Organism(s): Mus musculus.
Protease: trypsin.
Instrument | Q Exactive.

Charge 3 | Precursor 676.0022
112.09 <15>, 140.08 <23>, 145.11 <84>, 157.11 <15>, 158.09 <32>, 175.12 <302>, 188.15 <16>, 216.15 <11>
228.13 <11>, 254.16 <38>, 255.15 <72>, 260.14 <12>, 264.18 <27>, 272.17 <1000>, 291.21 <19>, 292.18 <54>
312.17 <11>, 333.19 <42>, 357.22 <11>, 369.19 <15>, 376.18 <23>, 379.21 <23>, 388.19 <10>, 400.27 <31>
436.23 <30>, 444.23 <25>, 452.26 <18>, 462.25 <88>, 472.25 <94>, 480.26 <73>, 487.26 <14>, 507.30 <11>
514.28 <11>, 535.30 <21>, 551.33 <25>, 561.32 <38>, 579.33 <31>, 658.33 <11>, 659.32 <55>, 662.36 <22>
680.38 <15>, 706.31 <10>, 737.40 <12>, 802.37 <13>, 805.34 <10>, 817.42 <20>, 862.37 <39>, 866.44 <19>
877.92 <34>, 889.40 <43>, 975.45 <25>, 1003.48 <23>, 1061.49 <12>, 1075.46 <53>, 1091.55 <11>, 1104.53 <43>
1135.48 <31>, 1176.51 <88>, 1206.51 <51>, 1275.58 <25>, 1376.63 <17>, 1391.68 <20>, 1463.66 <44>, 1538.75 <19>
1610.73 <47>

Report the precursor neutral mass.
2024.985 Da, obtained as 3 × (m/z − 1.00728).

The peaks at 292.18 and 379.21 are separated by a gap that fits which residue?
The spacing comes out at 87.03. That corresponds to serine (S), residue mass 87.03.

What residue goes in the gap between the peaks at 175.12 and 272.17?
gap=97.05; residue=proline (P); residue mass=97.05

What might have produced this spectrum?
[iTRAQ4plex]-FSTVTGESGSADTVRDPR
ID confidence: 0.99

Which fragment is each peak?
112.09	imm. R-NH3
145.11	intact tag
157.11	y1-H2O
158.09	y1-NH3
175.12	y1
254.16	y2-H2O
255.15	y2-NH3
264.18	a1
272.17	y2
292.18	b1
357.22	int(TVR)
369.19	y3-H2O
379.21	b2
452.26	a3
462.25	b3-H2O
472.25	int(DTVR)
480.26	b3
551.33	a4
561.32	b4-H2O
579.33	b4
662.36	b5-H2O
680.38	b5
737.40	b6
866.44	b7
877.92	b16^2

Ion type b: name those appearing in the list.
b1, b2, b3, b4, b5, b6, b7 and b16.